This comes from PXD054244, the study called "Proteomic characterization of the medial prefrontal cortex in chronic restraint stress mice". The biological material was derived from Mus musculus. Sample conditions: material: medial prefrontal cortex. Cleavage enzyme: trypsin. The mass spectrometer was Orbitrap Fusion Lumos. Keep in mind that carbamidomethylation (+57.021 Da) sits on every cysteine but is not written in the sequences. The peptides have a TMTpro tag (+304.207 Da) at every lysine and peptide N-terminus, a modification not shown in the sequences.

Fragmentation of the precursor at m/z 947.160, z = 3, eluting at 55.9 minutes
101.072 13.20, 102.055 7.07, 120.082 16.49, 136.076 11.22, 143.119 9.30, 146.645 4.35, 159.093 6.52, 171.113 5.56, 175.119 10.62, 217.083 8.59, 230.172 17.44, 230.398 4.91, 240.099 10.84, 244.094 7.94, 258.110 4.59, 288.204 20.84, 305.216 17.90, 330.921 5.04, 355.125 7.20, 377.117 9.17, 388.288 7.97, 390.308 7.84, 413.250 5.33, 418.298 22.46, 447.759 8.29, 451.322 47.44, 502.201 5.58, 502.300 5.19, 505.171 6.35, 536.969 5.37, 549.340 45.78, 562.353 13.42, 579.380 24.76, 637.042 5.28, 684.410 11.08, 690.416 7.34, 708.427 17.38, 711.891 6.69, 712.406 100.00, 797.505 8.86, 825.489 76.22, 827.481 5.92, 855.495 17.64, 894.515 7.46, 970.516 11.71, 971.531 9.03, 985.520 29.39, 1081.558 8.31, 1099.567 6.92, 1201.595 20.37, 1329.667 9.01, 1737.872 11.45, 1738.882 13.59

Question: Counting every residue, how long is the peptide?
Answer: A total of 18 residues.

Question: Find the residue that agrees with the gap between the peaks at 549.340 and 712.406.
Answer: The match is tyrosine (Y): gap 163.066, residue mass 163.063.

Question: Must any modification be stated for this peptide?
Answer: None.

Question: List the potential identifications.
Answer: LMYICTDQLGLEQDFEQK (0.99)

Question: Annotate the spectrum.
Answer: imm. Q at 101.072, imm. E at 102.055, imm. F at 120.082, imm. Y at 136.076, internal-LG-CO at 143.119, internal-LG at 171.113, internal-TD at 217.083, internal-EQ-H2O at 240.099, internal-DQ at 244.094, internal-EQ at 258.110, whole tag at 305.216, internal-CTD at 377.117, a(1) at 390.308, b(1) at 418.298, y(1) at 451.322, internal-CTDQ at 505.171, b(2) at 549.340, y(2)-NH3 at 562.353, y(2) at 579.380, a(3) at 684.410, y(3)-H2O at 690.416, y(3) at 708.427, b(3) at 712.406, b(4) at 825.489, y(4) at 855.495, y(5) at 970.516, b(5) at 985.520, y(6)-NH3 at 1081.558, b(7) at 1201.595, b(8) at 1329.667

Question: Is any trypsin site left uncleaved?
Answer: The peptide contains none.

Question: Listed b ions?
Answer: b1, b2, b3, b4, b5, b7 and b8.

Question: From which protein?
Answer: Rho GTPase-activating protein 5 (Arhgap5, P97393), residues 130 to 147.

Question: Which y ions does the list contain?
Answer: y1, y2, y3, y4 and y5.